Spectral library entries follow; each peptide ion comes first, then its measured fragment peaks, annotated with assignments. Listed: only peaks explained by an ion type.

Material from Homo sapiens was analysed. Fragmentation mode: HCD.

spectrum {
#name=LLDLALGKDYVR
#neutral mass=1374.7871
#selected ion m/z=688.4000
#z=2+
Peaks
136.08|30.88 imm Y / 157.13|14.67 internal-LA-CO / 158.09|5.63 y(1)-NH3 / 175.12|42.77 y(1) /
185.13|13.89 internal-LA / 199.18|68.06 a(2) / 201.12|16.41 internal-LD-CO / 227.17|33.74 b(2) /
229.12|18.87 internal-LD / 298.21|5.89 internal-LAL / 300.15|28.68 internal-DLA / 342.20|100.00 b(3) /
413.24|33.61 internal-LDLA / 425.74|13.58 y(7)^2 / 427.29|11.77 a(4) / 437.25|36.21 y(3) /
455.28|6.75 b(4) / 461.26|17.29 y(8)^2 / 517.80|22.76 y(9)^2 / 526.32|21.14 b(5) /
552.28|11.19 y(4) / 575.32|26.88 y(10)^2 / 631.86|16.13 y(11)^2 / 680.37|22.34 y(5) /
737.39|96.45 y(6) / 850.48|88.24 y(7) / 921.51|71.19 y(8) / 1034.59|22.27 y(9) /
1149.63|52.75 y(10)
}
ID confidence: near certain

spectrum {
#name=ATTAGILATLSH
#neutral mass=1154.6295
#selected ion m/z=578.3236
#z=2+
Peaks
110.07|41.77 imm H / 143.12|13.68 internal-GI-CO / 145.10|47.22 a(2) / 155.08|31.37 b(2)-H2O /
156.08|69.82 y(1) / 171.11|7.43 internal-GI / 173.09|45.09 b(2) / 212.10|25.07 internal-TAG-H2O /
215.14|8.91 internal-TL / 225.10|8.28 y(2)-H2O / 230.11|24.96 internal-TAG / 242.15|7.60 internal-AGI /
243.11|90.67 y(2) / 256.13|77.15 b(3)-H2O / 274.14|7.73 b(3) / 286.17|7.01 internal-LAT /
327.17|26.56 b(4)-H2O / 343.20|8.62 internal-TAGI / 356.20|28.39 y(3) / 384.19|7.24 b(5)-H2O /
402.20|9.91 b(5) / 457.24|44.41 y(4) / 483.28|8.29 y(10)-H2O^2 / 497.27|9.74 b(6)-H2O /
510.27|11.96 y(5)-H2O / 528.28|62.70 y(5) / 641.37|97.46 y(6) / 754.44|26.46 y(7) /
811.47|100.00 y(8) / 882.51|36.79 y(9) / 983.56|25.85 y(10)
}
ID confidence: near certain